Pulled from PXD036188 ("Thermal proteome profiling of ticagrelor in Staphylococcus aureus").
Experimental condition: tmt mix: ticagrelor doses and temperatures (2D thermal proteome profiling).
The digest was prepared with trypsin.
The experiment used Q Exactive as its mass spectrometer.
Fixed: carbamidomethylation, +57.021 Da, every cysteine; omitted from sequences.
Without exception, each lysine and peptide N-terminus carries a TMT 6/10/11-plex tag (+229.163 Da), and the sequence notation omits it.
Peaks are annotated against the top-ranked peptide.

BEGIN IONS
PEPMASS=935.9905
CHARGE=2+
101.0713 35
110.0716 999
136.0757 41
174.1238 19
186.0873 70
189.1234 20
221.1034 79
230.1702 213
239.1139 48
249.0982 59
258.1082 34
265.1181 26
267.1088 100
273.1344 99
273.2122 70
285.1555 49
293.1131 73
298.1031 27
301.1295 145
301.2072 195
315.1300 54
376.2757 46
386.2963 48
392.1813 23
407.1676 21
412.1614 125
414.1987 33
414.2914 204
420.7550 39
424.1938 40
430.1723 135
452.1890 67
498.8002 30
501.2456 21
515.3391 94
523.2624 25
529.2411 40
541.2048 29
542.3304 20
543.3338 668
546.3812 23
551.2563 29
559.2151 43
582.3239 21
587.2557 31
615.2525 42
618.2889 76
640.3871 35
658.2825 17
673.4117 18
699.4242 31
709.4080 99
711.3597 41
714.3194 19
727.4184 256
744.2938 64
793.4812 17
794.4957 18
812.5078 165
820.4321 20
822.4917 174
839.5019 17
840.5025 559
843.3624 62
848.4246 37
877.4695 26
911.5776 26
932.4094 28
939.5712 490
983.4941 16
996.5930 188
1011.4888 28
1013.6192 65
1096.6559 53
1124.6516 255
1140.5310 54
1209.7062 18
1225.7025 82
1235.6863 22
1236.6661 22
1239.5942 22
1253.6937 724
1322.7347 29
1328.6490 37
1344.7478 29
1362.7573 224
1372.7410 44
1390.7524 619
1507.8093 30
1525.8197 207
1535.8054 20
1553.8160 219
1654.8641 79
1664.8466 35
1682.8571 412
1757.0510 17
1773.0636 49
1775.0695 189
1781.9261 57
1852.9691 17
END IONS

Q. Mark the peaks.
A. 189.1234 -> y2 +VA, 618.2889 -> y5 +HYE, 932.4094 -> y8 +GQE, 1328.6490 -> y12, 301.2072 -> b1 +A, 414.2914 -> b2 +L, 543.3338 -> b3 +E, 640.3871 -> b4 +P, 727.4184 -> b5 +S, 840.5025 -> b6 +I, 939.5712 -> b7 +V, 996.5930 -> b8 +G, 1124.6516 -> b9 +Q, 1253.6937 -> b10 +E, 1390.7524 -> b11 +H, 1553.8160 -> b12 +Y, 1682.8571 -> b13 +E, 1781.9261 -> b14 +V, 709.4080 -> b5-H2O, 822.4917 -> b6-H2O, 1235.6863 -> b10-H2O, 1236.6661 -> b10-NH3, 1372.7410 -> b11-H2O, 1535.8054 -> b12-H2O, 1664.8466 -> b13-H2O, 273.2122 -> a1, 386.2963 -> a2, 515.3391 -> a3, 699.4242 -> a5, 812.5078 -> a6, 911.5776 -> a7, 1096.6559 -> a9, 1225.7025 -> a10, 1362.7573 -> a11, 1525.8197 -> a12, 1654.8641 -> a13, 186.0873 -> int. GQ, 239.1139 -> int. EH-CO, 249.0982 -> int. EH-H2O, 258.1082 -> int. QE, 265.1181 -> int. YE-CO, 267.1088 -> int. EH, 273.1344 -> int. HY-CO, 285.1555 -> int. VGQ, 293.1131 -> int. YE, 301.1295 -> int. HY, 315.1300 -> int. GQE, 392.1813 -> int. YEV, 412.1614 -> int. EHY-H2O, 414.1987 -> int. VGQE, 430.1723 -> int. EHY, 452.1890 -> int. GQEH, 529.2411 -> int. HYEV, 559.2151 -> int. EHYE, 582.3239 -> int. PSIVGQ, 101.0713 -> imm(Q), 110.0716 -> imm(H), 136.0757 -> imm(Y), 230.1702 -> whole tag

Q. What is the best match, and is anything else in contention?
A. ALEPSIVGQEHYEVA
Conf.: 0.99
Not ruled out: none

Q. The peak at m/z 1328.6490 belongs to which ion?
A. m/z 1328.6490 is due to y12, that is, the last 12 residues (PSIVGQEHYEVA), charge 1+.